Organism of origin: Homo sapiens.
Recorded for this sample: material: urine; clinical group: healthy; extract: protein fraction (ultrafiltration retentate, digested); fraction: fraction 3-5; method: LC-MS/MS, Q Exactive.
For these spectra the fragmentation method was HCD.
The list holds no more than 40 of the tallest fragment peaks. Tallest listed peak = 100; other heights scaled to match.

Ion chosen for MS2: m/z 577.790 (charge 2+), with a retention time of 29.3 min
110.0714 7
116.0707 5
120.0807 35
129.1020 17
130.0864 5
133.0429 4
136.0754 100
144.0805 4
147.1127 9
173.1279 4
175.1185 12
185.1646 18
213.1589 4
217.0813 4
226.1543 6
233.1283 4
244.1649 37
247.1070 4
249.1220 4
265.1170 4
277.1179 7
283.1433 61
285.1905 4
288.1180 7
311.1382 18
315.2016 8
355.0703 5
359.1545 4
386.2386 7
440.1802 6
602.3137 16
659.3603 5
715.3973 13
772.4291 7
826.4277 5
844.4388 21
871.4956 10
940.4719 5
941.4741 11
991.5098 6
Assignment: YFEISEAAPK - near certain, 99%
Modified residues: none
Formula: C54H79N11O17
Share of listed intensity explained: 77%
Protein match: Protocadherin Fat 4 (FAT4, Q6V0I7)
Taxon: Homo sapiens
Precursor neutral mass: 1153.565 Da
Labelled peaks: imm(F) at 120.0807; y1-H2O+ at 129.1020; y1-NH3+ at 130.0864; imm(Y) at 136.0754; y1+ at 147.1127; int. SE at 217.0813; y2-H2O+ at 226.1543; y2+ at 244.1649; int. FE-CO at 249.1220; int. FE at 277.1179; a2+ at 283.1433; int. SEA at 288.1180; b2+ at 311.1382; y3+ at 315.2016; int. SEAA at 359.1545; y4+ at 386.2386; b3+ at 440.1802; y6+ at 602.3137; y7+ at 715.3973; y8-H2O+ at 826.4277; y8+ at 844.4388; y9+ at 991.5098